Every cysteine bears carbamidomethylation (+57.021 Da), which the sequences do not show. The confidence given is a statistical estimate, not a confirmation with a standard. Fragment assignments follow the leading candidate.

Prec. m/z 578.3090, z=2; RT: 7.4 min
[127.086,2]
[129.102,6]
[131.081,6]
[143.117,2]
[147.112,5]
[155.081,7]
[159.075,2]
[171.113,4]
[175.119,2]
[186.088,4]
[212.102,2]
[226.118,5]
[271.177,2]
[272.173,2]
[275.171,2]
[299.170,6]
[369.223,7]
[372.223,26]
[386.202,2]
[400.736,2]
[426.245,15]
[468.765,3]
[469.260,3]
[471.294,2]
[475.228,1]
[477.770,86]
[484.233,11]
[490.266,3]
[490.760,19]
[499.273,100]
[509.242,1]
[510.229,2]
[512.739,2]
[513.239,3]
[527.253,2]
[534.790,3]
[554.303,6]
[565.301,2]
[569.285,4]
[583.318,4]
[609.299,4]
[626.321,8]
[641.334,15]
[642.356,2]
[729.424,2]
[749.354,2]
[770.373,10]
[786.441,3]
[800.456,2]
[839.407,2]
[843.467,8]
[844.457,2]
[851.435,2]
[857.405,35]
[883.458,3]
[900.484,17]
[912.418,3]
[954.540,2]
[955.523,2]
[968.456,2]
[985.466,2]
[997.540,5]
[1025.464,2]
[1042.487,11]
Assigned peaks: 147.11: y1 | 275.17: y2 | 372.22: y3 | 471.29: y4 | 729.42: y6 | 786.44: y7 | 843.47: y8 | 900.48: y9 | 997.54: y10 | 499.27: y10^2 | 534.79: y11^2 | 159.08: b2 | 129.10: y1-18 | 883.46: y9-17 | 490.27: y10-18^2 | 490.76: y10-17^2 | 131.08: a2 | 127.09: internal PG-28 | 155.08: internal PG | 212.10: internal PGG | 226.12: internal PQ | 271.18: internal K[+43.0058]V | 527.25: internal PGGGSK[+43.0058]
Possible sequences:
- SAPGGGSK[+43.0058]VPQK [0.90]
Modifications: carbamylation on K8
Precursor error: -0.8 ppm
Intensity explained: 45%
Bonds covered: 10 of 11
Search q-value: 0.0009
From protein: Nucleophosmin (NPM1, P06748)
Neutral mass: 1154.603 Da
Stretches of unproven order: S7-K8

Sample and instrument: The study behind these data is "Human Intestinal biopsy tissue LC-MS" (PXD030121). This one is from Homo sapiens. Sample details: material: colon biopsy tissue; clinical group: severe ulcerative colitis; treatment: none (no infliximab history). For digestion, trypsin was used. For these measurements the instrument was Orbitrap Exploris 480 and fragmentation was done by HCD.